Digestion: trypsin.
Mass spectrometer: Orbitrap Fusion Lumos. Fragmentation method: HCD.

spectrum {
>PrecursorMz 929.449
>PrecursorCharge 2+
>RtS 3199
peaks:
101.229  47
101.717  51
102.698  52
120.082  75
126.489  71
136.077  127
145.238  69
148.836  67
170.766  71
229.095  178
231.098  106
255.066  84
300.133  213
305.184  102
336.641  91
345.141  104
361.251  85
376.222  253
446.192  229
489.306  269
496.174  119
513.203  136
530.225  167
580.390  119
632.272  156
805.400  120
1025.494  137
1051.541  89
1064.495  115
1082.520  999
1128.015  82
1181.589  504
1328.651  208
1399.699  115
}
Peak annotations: y3 = 305.184, y4 = 376.222, y5 = 489.306, y8 = 805.400, y10 = 1025.494, y11 = 1082.520, y12 = 1181.589, y13 = 1328.651, y14 = 1399.699, b2 = 231.098, b3 = 345.141, b5 = 530.225, y11-H2O = 1064.495, b5-NH3 = 513.203, int NN = 229.095, int NNA = 300.133, immonium F = 120.082, immonium Y = 136.077
Leading candidate: TENNAFVGGYSNDIAGTK (confidence 90%)
Mods: none
Formula: C79H120N22O30
Cleavages seen: 11 of 17
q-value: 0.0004
Residues the ladder does not order: T1-E2, G9-Y10, S11-D13, G16-K18